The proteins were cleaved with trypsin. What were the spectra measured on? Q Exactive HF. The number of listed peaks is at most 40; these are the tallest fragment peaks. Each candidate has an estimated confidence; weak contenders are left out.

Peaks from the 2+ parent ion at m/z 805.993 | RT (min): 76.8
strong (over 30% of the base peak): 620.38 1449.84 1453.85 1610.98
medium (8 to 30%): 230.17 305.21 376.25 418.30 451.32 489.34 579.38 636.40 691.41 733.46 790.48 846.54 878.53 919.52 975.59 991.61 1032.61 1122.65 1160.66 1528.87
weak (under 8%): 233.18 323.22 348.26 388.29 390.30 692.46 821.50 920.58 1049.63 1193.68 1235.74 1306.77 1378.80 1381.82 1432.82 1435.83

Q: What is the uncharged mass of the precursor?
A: By the relation M = (m/z − 1.00728) × 2, M is 1609.971 Da.

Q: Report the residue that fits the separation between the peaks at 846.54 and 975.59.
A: Gap of 129.05 observed, consistent with residue mass 129.04 for glutamate (E).

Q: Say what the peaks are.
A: 451.32 y1 +K[+304.2071] | 579.38 y2 +Q | 636.40 y3 +G | 878.53 y5 +LE | 991.61 y6 +L | 1122.65 y7 +M | 1235.74 y8 +I | 376.25 b1 +[+304.2071]-A | 489.34 b2 +I | 620.38 b3 +M | 733.46 b4 +L | 846.54 b5 +L | 975.59 b6 +E | 1032.61 b7 +G | 1160.66 b8 +Q | 348.26 a1 | 1610.98 precursor | 305.21 whole tag

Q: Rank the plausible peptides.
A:
1. [+304.2071]-AIMLLEGQK[+304.2071] (confidence 99%)

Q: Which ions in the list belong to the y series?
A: y1, y2, y3, y5, y6, y7 and y8.

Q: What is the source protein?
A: Short chain dehydrogenase/reductase family 39U, member 1 (Sdr39u1, A0A8I6AMY4), residues 292 to 300 (shared; other genes: 1).

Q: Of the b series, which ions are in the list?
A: b1, b2, b3, b4, b5, b6, b7 and b8.

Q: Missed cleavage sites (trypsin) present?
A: Zero missed sites.